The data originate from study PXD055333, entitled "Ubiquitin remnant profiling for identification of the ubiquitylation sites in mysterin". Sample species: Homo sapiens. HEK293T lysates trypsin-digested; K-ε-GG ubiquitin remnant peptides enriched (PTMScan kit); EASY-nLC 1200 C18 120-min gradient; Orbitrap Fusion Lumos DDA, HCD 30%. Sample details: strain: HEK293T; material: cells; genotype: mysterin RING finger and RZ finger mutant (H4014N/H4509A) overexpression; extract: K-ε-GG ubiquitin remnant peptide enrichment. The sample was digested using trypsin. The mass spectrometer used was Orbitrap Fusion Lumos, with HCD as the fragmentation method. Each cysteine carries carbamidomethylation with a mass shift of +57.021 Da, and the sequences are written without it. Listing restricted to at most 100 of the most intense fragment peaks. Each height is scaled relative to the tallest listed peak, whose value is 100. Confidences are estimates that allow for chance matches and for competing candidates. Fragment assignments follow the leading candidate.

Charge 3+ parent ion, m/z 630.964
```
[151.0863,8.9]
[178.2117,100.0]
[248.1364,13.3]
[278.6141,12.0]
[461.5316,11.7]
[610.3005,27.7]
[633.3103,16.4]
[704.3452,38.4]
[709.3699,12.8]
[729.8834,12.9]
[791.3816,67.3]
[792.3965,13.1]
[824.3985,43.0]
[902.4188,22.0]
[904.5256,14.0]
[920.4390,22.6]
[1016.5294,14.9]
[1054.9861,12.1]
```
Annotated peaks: 633.3103 [y5], 704.3452 [y6 +A], 791.3816 [y7 +S], 610.3005 [b4], 709.3699 [b5 +V], 824.3985 [b6 +D], 902.4188 [y8-H2O]
Hits:
1. K(gg)FGYVDFESAEDLEK (99%)
PTMs: a diglycine remnant of ubiquitin on K1 | Explained intensity: 49% | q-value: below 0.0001 | Observed mass: 1889.870 Da